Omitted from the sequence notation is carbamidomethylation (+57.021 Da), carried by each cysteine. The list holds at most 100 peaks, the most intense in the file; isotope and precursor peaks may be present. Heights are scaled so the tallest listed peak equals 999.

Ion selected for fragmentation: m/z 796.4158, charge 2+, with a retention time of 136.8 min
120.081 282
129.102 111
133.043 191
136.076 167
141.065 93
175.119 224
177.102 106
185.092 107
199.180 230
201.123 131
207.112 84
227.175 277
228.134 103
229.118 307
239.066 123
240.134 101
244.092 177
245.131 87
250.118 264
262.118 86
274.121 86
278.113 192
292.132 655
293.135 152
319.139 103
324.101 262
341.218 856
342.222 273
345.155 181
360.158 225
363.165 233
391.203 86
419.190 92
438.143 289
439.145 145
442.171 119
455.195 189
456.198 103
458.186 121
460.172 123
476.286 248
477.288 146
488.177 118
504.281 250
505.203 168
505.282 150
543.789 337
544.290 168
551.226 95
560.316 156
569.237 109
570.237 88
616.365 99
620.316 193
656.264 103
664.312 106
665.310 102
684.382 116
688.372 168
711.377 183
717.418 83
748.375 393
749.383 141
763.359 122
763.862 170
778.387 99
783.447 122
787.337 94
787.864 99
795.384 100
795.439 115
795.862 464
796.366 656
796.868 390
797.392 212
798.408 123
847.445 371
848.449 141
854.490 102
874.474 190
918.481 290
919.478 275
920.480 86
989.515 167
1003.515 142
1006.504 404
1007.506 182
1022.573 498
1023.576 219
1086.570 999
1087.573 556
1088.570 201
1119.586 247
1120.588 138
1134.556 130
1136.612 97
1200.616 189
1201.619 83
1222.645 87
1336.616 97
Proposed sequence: VEMLLSSDTPTGITK
Confidence: 0.90
Precursor mass error: -0.3 ppm
Matched intensity: 10%
Backbone bonds with an ion: 6 of 14
Order taken from the database: V1-E2, S6-D8, P10-K15
Annotated peaks: y1-H2O 129.102, a2 201.123, b2 229.118, b3 360.158, y6 616.365, y7 717.418, y10 1006.504, y10 isotope 1007.506, y11 1119.586, y11 isotope 1120.588

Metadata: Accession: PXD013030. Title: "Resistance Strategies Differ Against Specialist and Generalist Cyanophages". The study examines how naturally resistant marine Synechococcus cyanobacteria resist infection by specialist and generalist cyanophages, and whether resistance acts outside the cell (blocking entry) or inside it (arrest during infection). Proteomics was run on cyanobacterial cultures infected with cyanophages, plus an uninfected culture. Recorded for this sample: organism: Synechococcus; treatment: cyanophage infection. Protease for the digest: trypsin. Setup: Q Exactive, HCD.